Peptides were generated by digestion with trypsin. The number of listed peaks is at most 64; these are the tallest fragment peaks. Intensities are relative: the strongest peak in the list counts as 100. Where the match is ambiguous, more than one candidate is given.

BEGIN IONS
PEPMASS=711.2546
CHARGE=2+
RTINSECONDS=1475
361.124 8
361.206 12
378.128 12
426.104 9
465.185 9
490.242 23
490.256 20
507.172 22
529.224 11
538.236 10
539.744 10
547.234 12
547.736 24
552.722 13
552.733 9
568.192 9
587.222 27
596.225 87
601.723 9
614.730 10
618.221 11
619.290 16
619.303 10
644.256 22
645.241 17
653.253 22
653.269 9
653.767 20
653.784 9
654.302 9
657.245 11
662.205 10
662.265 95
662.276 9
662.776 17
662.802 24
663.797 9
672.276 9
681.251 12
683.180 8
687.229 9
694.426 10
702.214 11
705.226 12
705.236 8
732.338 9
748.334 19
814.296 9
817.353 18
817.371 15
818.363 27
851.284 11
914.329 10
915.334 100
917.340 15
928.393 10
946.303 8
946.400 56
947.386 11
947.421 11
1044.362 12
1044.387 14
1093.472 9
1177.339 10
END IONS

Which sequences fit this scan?
DDFES[Phospho]EEEDVK (99%)

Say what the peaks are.
361.206: y_3, 378.128: b_3, 490.256: y_4, 507.172: b_4, 547.234: y_9-H3PO4^2, 587.222: y_9-H2O^2, 596.225: y_9^2, 619.290: y_5, 662.265: precursor-H3PO4^2, 705.236: b_6-H3PO4, 748.334: y_6, 817.353: y_7-H3PO4, 915.334: y_7, 946.400: y_8-H3PO4, 1044.387: y_8, 1093.472: y_9-H3PO4

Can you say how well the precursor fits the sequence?
The error is +1.9 ppm, given a calculated m/z of 711.2532.